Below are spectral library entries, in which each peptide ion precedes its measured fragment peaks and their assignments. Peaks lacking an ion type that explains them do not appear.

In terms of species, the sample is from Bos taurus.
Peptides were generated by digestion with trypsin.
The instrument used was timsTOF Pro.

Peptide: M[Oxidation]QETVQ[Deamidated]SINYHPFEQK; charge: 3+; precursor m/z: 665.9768
#1 276.101;98 [b2]
#2 316.159;110 [y5-17^2]
#3 341.145;89 [b3-64]
#4 531.755;92 [y8^2]
#5 631.815;104 [y10^2]
#6 644.644;1000 [parent-64^3]
#7 648.339;365 [y5]
#8 659.974;211 [parent-18^3]
#9 660.305;338 [parent-17^3]
#10 696.333;361 [y11^2]
#11 745.873;81 [y12^2]
#12 785.397;174 [y6]
#13 796.387;356 [y13^2]
#14 796.888;560 [y13^2+i]
#15 803.327;110 [b7-18]
#16 860.912;401 [y14^2]
#17 861.375;173 [b14^2]
#18 916.430;237 [y15-17^2]
#19 930.435;81 [y7-18]
#20 1062.493;99 [y8]
Certainty: fairly confident, 90%

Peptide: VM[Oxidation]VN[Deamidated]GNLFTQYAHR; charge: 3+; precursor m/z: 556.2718
#1 383.214;274 [y3]
#2 388.197;105 [y6^2]
#3 546.279;612 [y4]
#4 603.802;225 [y10^2]
#5 632.273;189 [b6]
#6 657.306;109 [y5-17]
#7 661.324;305 [y11^2]
#8 674.339;204 [y5]
#9 701.851;137 [y12-18^2]
#10 710.852;1000 [y12^2]
#11 745.357;220 [b7]
#12 775.379;806 [y6]
#13 784.368;102 [y13^2]
#14 922.455;140 [y7]
Certainty: fairly confident, 95%